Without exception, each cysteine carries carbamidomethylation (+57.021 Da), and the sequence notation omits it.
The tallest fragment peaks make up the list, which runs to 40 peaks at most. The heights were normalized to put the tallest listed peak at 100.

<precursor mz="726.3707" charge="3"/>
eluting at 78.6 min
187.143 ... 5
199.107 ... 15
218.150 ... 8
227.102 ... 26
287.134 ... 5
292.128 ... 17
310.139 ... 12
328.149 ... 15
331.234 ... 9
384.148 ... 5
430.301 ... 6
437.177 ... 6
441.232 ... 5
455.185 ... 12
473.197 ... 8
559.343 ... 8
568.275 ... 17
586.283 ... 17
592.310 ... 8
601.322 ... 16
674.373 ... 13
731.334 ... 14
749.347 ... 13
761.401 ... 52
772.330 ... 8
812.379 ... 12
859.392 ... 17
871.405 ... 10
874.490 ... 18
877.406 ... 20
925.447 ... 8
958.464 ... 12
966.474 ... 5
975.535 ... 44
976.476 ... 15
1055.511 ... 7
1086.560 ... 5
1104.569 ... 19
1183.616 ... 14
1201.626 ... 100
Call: AGGTADLYQVPETLSDEVLAK, probability 99%
Modifications: none
Theoretical neutral mass: 2176.0899 Da
Precursor mass error: +0.2 ppm
Protein: Flavodoxin-like domain-containing protein (SMACR_00501, A0A8S8ZX84)
Measured neutral mass: 2176.090 Da
Peak identities:
218.150,y2
331.234,y3
430.301,y4
559.343,y5
674.373,y6
761.401,y7
874.490,y8
975.535,y9
1104.569,y10
1201.626,y11
601.322,y11^2+
287.134,b4
473.197,b6
586.283,b7
749.347,b8
877.406,b9
976.476,b10
1086.560,y10-H2O
1183.616,y11-H2O
592.310,y11-H2O^2+
455.185,b6-H2O
568.275,b7-H2O
731.334,b8-H2O
859.392,b9-H2O
958.464,b10-H2O
1055.511,b11-H2O
199.107,int. PE-CO
227.102,int. PE
292.128,int. YQ
310.139,int. PET-H2O
328.149,int. PET
441.232,int. PETL

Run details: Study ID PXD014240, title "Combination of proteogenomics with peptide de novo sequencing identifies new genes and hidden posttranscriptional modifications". Source organism: Sordaria macrospora. Sample details: strain: R19027 (wild type); genotype: wild type; genome: PRJNA391581; material: mycelium; time: 7 days; medium: BMM liquid medium; method: trypsin digestion, pH 8. Proteolysis: trypsin.